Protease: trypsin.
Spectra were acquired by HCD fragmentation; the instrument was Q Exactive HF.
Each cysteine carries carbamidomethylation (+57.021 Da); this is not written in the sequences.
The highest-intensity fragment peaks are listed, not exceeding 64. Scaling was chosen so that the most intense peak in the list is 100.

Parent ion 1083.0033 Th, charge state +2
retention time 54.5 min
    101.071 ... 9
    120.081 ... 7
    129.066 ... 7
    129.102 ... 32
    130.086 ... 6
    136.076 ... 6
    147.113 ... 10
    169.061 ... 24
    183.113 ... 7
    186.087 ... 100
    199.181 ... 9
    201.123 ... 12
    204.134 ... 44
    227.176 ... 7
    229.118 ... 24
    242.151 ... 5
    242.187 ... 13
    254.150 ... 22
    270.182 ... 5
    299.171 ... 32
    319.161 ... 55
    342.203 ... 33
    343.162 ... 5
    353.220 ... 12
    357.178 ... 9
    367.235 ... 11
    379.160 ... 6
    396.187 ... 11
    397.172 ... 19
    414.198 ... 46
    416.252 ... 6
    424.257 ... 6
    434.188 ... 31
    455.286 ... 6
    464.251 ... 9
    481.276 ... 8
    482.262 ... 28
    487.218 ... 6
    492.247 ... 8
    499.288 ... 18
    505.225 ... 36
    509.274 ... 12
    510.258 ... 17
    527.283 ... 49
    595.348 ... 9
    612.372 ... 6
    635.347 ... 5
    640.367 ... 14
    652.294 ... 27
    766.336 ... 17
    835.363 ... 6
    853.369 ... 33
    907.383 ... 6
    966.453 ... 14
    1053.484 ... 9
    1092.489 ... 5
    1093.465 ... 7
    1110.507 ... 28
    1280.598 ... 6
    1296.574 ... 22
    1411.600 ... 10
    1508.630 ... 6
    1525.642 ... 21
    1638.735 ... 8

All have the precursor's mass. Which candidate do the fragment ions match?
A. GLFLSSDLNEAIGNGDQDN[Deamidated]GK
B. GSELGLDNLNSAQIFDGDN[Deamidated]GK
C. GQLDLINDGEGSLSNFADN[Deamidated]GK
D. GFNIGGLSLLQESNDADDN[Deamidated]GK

Candidate C, GQLDLINDGEGSLSNFADN[Deamidated]GK. The matched b and y ions number 4 for A, 4 for B, 20 for C and 4 for D.

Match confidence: 0.99
Matched peaks: immonium Q 101.071 | immonium F 120.081 | y1-H2O 129.102 | y1-NH3 130.086 | y1 147.113 | b2-NH3 169.061 | internal-SL-H2O 183.113 | b2 186.087 | internal-LI-CO 199.181 | internal-SL 201.123 | y2 204.134 | internal-LI 227.176 | internal-LD 229.118 | internal-QL 242.151 | b3 299.171 | y3 319.161 | internal-LDL 342.203 | internal-IND 343.162 | internal-QLD 357.178 | b4-H2O 396.187 | b4-NH3 397.172 | b4 414.198 | y4 434.188 | internal-LDLI 455.286 | y5-H2O 487.218 | a5 499.288 | y5 505.225 | b5-H2O 509.274 | b5-NH3 510.258 | b5 527.283 | a6 612.372 | b6 640.367 | y6 652.294 | y7 766.336 | y8-H2O 835.363 | y8 853.369 | y9 966.453 | y10 1053.484 | y11-H2O 1092.489 | y11 1110.507 | y13 1296.574 | y14 1411.600 | y15 1525.642 | y16 1638.735